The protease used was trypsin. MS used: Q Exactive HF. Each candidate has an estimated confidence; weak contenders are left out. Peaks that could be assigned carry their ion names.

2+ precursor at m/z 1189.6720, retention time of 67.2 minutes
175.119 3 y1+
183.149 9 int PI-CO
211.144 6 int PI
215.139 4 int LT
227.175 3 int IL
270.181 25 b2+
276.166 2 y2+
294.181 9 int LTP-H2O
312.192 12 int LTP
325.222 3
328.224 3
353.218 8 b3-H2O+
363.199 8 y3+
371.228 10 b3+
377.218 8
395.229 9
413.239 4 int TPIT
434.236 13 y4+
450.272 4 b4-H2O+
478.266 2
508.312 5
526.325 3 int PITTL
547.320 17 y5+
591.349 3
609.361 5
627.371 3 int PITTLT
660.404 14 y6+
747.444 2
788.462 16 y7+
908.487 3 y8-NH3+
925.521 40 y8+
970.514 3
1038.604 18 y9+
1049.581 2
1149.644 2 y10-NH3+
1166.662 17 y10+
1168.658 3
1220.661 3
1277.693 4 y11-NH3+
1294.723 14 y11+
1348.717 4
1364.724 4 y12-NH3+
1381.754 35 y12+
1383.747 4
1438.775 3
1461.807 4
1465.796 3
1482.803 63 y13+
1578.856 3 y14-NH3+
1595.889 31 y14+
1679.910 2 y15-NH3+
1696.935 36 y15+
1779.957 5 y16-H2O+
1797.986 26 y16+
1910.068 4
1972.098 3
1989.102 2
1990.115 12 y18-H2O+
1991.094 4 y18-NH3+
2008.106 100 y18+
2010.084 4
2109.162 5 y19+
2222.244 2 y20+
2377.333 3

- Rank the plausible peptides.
  [Carbamyl]-LLTPITTLTSQQIHQILASTR
Estimated probability: 90%

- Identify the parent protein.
  Collagen alpha-3(VI) chain (Col6a3, E9PWQ3), residues 1401 to 1421.

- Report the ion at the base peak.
  The identity of the m/z 2008.106 peak is y18+: the last 18 residues (PITTLTSQQIHQILASTR), charge 1+.

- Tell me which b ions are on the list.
  b2 and b3.